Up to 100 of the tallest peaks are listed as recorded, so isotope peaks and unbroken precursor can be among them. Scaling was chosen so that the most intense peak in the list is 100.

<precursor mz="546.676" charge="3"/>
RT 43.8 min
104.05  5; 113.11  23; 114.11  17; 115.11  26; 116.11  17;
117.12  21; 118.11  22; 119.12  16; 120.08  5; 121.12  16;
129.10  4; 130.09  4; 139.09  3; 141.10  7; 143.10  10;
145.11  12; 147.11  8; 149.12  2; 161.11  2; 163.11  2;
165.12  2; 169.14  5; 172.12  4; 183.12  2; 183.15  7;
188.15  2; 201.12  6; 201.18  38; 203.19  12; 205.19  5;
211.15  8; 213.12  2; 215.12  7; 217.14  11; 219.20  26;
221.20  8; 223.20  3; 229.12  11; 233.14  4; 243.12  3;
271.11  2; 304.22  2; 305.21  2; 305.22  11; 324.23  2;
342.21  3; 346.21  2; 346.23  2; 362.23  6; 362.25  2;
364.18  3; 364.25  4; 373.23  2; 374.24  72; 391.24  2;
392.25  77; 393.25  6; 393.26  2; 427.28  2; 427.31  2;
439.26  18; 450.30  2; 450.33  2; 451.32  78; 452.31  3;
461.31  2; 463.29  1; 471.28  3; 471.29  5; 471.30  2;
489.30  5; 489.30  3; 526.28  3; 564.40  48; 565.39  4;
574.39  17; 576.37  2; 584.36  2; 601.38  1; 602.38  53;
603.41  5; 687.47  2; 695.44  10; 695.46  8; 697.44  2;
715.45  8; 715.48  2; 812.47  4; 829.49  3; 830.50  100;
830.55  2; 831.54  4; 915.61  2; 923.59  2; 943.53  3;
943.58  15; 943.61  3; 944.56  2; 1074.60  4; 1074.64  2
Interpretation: [+304.2054]-SPLLDLMIK[+304.2054]
Reliability: 0.99
Formula: C61[13C]14H132N16[15N]2O19S; Matched intensity: 60%; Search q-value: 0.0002; Residues the ladder does not order: none
Interpreted peaks: immonium M (104.05); reporter ion (113.11); reporter ion (114.11); reporter ion (115.11); reporter ion (116.11); reporter ion (117.12); reporter ion (118.11); reporter ion (119.12); reporter ion (121.12); tag ion (305.21); int(LLD) (342.21); a_1 (364.25); b_1 (392.25); b_1 iso1 (393.25); int(PLLD) (439.26); y_1 (451.32); a_2 (461.31); b_2-18 (471.29); b_2 (489.30); y_2 (564.40); a_3 (574.39); b_3-18 (584.36); b_3 (602.38); a_4 (687.47); y_3 (695.44); b_4 (715.48); b_5-18 (812.47); b_5 (830.50); b_6 (943.58); b_7 (1074.60)

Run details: Species of origin: Arachis hypogaea. Conditions of this sample: run type: fraction series; material: shell; extract: high-pH reversed-phase peptide fraction; itraq channels: mixed treatment conditions. Peptides were produced with trypsin as the protease. Run on TripleTOF 5600.